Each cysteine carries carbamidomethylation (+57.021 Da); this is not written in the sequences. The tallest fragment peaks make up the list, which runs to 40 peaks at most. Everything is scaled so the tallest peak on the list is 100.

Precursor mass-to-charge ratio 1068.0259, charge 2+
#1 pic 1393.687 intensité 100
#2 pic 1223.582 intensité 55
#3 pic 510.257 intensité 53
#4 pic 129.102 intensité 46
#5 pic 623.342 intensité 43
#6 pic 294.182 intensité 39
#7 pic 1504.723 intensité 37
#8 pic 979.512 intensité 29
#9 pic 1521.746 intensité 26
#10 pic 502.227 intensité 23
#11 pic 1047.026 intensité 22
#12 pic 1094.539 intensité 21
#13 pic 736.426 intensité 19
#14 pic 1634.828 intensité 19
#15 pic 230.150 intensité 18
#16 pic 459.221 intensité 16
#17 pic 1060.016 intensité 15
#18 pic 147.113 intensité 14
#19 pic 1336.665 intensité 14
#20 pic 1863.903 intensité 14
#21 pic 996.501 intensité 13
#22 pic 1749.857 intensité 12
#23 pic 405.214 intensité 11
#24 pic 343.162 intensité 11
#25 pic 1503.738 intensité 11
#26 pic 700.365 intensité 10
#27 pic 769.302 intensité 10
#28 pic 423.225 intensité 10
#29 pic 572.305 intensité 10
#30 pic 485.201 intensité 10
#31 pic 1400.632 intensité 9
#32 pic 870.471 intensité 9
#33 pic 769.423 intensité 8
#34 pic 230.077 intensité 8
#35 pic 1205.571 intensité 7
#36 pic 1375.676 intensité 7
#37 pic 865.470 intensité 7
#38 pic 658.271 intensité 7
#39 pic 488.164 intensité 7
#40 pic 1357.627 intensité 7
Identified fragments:
129.102 → y1-H2O
147.113 → y1
230.077 → internal ND
294.182 → y2
343.162 → internal NDL
405.214 → y3-H2O
423.225 → y3
488.164 → internal EDNE
510.257 → y4
623.342 → y5
736.426 → y6
865.470 → y7
979.512 → y8
996.501 → y17^2
1094.539 → y9
1205.571 → y10-H2O
1223.582 → y10
1336.665 → y11
1375.676 → y12-H2O
1393.687 → y12
1503.738 → y13-H2O
1504.723 → y13-NH3
1521.746 → y13
1634.828 → y14
1749.857 → y15
1863.903 → y16
Match: (ac)-TKNDLQGIEDNEILSEFK (99%)
Formula: C92H147N23O35 | Calculated monoisotopic mass: 2134.0430 Da | Error: -2.7 ppm | Intensity explained: 79% | Neutral mass: 2134.037 Da | Stretches of unproven order: none

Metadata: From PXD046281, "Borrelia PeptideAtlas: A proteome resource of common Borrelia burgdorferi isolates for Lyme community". The sample under study is from Borreliella burgdorferi. Recorded for this sample: run type: fraction series; strain: B31-5A4; extract: total proteome, high pH reversed-phase fractionation; fraction: fraction 10.